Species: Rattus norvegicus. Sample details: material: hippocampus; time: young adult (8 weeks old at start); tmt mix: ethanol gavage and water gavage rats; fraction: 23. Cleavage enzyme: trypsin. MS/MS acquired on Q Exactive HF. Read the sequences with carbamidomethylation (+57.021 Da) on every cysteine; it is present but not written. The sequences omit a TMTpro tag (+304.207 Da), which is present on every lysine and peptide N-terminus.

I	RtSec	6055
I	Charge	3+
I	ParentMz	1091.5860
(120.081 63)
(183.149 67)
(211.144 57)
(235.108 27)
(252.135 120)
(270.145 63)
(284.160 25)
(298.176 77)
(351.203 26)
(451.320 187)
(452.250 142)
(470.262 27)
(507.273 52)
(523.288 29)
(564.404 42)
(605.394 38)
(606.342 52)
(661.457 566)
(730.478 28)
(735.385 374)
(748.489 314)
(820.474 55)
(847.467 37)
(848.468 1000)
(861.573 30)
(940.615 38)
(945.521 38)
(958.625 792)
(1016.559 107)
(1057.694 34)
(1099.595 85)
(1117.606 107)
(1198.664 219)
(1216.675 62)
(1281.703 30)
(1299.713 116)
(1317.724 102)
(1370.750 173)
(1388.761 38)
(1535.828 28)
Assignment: SDVEIPATVTAFSFEDDSVPLSPLK - 99%
Modifications: only the fixed ones
Formula: C136[13C]14H236N28[15N]4O48
Calculated mass: 3271.7361 Da
Species: Rattus norvegicus
Order taken from the database: S1-D2, S13-S18
Ions assigned: immonium F = 120.081 | int(IP-CO) = 183.149 | int(IP) = 211.144 | int(FS) = 235.108 | int(PAT-H2O) = 252.135 | int(PAT) = 270.145 | int(SVP) = 284.160 | int(PLS) = 298.176 | y1 = 451.320 | int(PATVT) = 470.262 | b2 = 507.273 | y2 = 564.404 | b3 = 606.342 | y3 = 661.457 | y4-H2O = 730.478 | b4 = 735.385 | y4 = 748.489 | a5 = 820.474 | b5 = 848.468 | y5 = 861.573 | y6-H2O = 940.615 | b6 = 945.521 | y6 = 958.625 | b7 = 1016.559 | y7 = 1057.694 | b8-H2O = 1099.595 | b8 = 1117.606 | b9-H2O = 1198.664 | b9 = 1216.675 | b10-H2O = 1299.713 | b10 = 1317.724 | b11-H2O = 1370.750 | b11 = 1388.761 | b12 = 1535.828